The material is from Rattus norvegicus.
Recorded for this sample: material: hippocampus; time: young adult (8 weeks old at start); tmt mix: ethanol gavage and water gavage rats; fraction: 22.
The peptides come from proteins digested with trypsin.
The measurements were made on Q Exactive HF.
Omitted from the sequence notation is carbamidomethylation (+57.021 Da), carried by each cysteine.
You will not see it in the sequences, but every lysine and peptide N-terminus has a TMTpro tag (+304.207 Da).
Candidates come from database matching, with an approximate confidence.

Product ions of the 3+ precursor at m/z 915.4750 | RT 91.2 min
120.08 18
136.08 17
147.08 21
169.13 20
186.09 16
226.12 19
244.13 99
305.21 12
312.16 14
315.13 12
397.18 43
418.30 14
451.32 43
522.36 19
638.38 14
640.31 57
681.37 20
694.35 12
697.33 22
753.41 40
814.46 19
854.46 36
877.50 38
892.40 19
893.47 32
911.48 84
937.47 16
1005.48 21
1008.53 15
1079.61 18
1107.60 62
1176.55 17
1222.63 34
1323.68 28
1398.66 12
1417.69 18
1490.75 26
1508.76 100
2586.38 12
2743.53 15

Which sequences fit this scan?
LGYDTGPVDTQGVLSPSLPQGNPQ
Assignment confidence: near certain, 99%

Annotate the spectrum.
* 147.08 = y1 +Q
* 244.13 = y2 +P
* 640.31 = y6
* 937.47 = y9 +PSL
* 418.30 = b1 +L
* 638.38 = b3 +GY
* 753.41 = b4 +D
* 854.46 = b5 +T
* 911.48 = b6 +G
* 1008.53 = b7 +P
* 1107.60 = b8 +V
* 1222.63 = b9 +D
* 1323.68 = b10 +T
* 1508.76 = b12 +QG
* 226.12 = y2-H2O
* 397.18 = y4-H2O
* 893.47 = b6-H2O
* 1490.75 = b12-H2O
* 1079.61 = a8
* 186.09 = internal-QG
* 312.16 = internal-PVD
* 136.08 = immonium Y
* 305.21 = whole tag

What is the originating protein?
B9 domain-containing protein 1 (B9d1, P0C5J2), residues 181 to 204.

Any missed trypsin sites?
Zero missed sites.